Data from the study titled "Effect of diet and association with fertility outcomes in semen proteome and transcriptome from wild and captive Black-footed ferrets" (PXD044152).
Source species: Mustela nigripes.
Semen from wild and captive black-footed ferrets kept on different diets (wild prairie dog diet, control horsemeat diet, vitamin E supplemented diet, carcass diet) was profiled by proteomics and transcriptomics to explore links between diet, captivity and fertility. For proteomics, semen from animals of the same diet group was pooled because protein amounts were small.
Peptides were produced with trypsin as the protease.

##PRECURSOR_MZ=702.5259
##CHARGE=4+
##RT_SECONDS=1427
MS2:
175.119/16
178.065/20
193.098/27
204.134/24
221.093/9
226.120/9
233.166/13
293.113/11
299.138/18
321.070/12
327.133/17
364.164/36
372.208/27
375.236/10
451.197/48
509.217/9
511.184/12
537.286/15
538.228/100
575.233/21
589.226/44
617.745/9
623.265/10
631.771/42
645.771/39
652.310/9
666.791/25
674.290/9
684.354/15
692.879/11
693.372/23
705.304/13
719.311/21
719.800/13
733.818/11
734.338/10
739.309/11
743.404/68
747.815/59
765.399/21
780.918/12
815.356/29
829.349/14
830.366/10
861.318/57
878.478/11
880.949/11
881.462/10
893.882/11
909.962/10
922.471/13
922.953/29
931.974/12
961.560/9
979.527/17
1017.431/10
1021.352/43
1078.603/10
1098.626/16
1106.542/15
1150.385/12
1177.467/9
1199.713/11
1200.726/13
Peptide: NKC[+57.0215]QFHSDC[+57.0215]IFGYEC[+57.0215]C[+57.0215]YSSC[+57.0215]GK, 0.99
Modifications: carbamidomethylation on C3, carbamidomethylation on C9, carbamidomethylation on C15, carbamidomethylation on C16 and carbamidomethylation on C20 | Elemental formula: C116H167N33O39S5 | Theoretical neutral mass: 2806.0702 Da | Mass error: +1.5 ppm | Share of listed intensity explained: 50% | Bond coverage: 13 of 21 | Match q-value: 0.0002 | Order not shown by the fragments: N1-H6, S7-D8, C16-Y17, G21-K22
Peak assignments:
int(GY-CO): 193.098
y2: 204.134
int(GY): 221.093
b2-NH3: 226.120
int(YE): 293.113
int(C[+57.0215]C[+57.0215]): 321.070
y3: 364.164
y4: 451.197
b8 2+: 509.217
y8 2+: 511.184
y5: 538.228
b9 2+: 589.226
b10 2+: 645.771
b11 2+: 719.311
b12-NH3 2+: 739.309
b12 2+: 747.815
b6: 815.356
b13 2+: 829.349
y7: 861.318
b14 2+: 893.882
b8: 1017.431
y8: 1021.352
y9: 1150.385
b9: 1177.467
Looks chimeric with: YYVTIIDAPGHR, charge 2, m/z 702.87; its peaks: y1 175.119, b2 327.133, y5 537.286, y7 765.399, y8 878.478, y9 979.527, y10 1078.603